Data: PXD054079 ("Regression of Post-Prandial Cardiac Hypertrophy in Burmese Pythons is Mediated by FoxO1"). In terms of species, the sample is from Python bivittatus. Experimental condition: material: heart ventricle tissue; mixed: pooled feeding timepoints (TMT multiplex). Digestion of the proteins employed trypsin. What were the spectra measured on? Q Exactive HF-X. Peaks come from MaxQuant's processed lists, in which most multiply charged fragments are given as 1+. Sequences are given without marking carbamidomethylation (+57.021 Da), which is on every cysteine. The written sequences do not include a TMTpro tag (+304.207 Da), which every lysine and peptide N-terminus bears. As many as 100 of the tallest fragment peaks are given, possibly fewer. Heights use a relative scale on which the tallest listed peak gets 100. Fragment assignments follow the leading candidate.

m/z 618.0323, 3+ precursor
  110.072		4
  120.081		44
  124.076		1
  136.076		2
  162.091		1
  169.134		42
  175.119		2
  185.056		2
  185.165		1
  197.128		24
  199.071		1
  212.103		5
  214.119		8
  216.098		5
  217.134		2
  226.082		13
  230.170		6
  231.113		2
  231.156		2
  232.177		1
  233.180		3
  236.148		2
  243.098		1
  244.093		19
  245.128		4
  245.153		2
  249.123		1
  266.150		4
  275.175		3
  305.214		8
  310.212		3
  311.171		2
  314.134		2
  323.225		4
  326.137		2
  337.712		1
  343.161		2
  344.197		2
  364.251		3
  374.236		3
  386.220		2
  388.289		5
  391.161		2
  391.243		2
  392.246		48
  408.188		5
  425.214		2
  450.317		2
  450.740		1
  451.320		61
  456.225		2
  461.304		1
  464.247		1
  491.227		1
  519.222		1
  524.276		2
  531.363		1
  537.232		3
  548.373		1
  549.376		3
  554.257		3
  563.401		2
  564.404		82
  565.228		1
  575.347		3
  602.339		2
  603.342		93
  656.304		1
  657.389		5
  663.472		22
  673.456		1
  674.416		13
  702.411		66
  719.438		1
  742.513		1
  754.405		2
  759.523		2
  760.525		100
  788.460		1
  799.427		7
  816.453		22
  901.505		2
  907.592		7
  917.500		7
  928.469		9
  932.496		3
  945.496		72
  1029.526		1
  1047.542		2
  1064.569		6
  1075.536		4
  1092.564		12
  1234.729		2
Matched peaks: 120.081 immonium F | 169.134 int PV-CO | 197.128 int PV | 212.103 int PN | 214.119 int NV | 216.098 int NE-CO | 217.134 int FP-CO | 226.082 int NE-H2O | 244.093 int NE | 245.128 int FP | 305.214 tag ion | 310.212 int PVL | 311.171 int PNV | 343.161 int VNE | 344.197 int FPV | 364.251 a1 | 391.161 int NEF | 392.246 b1 | 425.214 int PNVN | 451.320 y1 | 461.304 a2 | 554.257 int PNVNE | 564.404 y2 | 575.347 a3 | 603.342 b3 | 663.472 y3 | 674.416 a4 | 702.411 b4 | 742.513 y4-H2O | 760.525 y4 | 788.460 a5 | 799.427 b5-NH3 | 816.453 b5 | 907.592 y5 | 917.500 a6 | 928.469 b6-NH3 | 945.496 b6 | 1064.569 a7 | 1075.536 b7-NH3 | 1092.564 b7
Best candidate: SPNVNEFPVLK 99%
Formula: C73[13C]14H140N16[15N]4O23; Calculated mass: 1851.0751 Da; Intensity explained: 88%; Bonds covered: 9 of 10; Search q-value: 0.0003; Protein: Exportin-2 (CSE1L, A0A9F2R7D5); Residues: 136-146; Protein's organism: Python bivittatus; Observed mass: 1851.075 Da